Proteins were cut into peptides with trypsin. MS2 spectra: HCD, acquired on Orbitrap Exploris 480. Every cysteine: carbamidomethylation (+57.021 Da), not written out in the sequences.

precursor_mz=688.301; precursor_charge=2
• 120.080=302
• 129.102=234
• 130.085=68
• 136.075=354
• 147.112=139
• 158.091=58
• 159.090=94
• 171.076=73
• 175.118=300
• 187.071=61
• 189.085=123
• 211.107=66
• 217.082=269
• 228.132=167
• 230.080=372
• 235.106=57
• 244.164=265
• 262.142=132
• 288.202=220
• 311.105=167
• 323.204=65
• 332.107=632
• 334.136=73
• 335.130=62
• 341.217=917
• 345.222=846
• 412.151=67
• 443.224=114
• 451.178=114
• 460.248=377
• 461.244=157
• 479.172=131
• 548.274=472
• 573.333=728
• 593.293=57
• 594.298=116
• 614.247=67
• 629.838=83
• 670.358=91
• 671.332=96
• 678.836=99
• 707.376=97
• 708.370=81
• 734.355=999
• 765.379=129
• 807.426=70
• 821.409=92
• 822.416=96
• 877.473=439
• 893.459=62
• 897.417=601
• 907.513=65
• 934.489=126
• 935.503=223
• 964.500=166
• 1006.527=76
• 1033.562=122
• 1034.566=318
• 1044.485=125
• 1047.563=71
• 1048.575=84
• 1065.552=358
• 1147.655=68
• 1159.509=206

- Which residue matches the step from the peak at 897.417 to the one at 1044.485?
  Subtraction gives 147.068, which matches the residue mass of phenylalanine (F) (147.068).

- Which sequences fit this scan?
  1. TDDFYWSAQSR (near certain, 99%)

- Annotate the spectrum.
  120.080 (imm(F)), 136.075 (imm(Y)), 158.091 (y1-NH3), 159.090 (imm(W)), 175.118 (y1), 189.085 (a2), 217.082 (b2), 332.107 (b3), 451.178 (a4), 461.244 (y4), 479.172 (b4), 548.274 (y5), 734.355 (y6), 897.417 (y7), 1044.485 (y8), 1159.509 (y9)